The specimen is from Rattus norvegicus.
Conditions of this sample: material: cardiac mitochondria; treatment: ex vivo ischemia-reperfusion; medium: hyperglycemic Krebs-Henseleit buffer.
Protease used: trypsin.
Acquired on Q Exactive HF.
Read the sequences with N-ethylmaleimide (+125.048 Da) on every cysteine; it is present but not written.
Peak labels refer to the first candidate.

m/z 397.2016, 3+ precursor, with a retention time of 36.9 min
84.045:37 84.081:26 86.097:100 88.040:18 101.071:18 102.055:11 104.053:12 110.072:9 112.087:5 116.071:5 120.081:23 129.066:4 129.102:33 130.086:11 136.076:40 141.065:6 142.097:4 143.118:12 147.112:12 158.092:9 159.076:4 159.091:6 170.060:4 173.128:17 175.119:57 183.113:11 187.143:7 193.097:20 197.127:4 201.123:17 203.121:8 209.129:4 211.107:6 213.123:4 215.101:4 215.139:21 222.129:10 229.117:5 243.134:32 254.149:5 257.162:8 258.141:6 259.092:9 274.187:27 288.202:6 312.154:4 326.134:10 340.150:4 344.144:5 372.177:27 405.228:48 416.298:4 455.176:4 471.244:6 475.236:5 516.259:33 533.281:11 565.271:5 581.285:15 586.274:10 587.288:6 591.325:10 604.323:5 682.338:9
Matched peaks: imm(E-H2O) at 84.045 | imm(L/I) at 86.097 | imm(D) at 88.040 | imm(Q) at 101.071 | imm(E) at 102.055 | imm(M) at 104.053 | imm(R-NH3) at 112.087 | y1-NH3 at 158.092 | y1 at 175.119 | internal-EV-CO at 201.123 | internal-EV-H2O at 211.107 | internal-VD at 215.101 | a2 at 215.139 | internal-EV at 229.117 | b2 at 243.134 | y2-NH3 at 257.162 | internal-EE at 259.092 | y2 at 274.187 | internal-EVD-H2O at 326.134 | internal-EVD at 344.144 | b3 at 372.177 | y3 at 405.228 | b4 at 471.244 | y4-NH3 at 516.259 | y4 at 533.281 | b5 at 586.274 | y5 at 604.323
Assignment: IEEVDAQMVR - 0.99
Chemical formula: C49H84N14O18S
Theoretical neutral mass: 1188.5809 Da
Precursor mass error: +1.8 ppm
Share of listed intensity explained: 60%
Bonds covered: 8 of 9
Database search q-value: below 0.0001
Organism: Rattus norvegicus
Residues the ladder does not order: I1-E2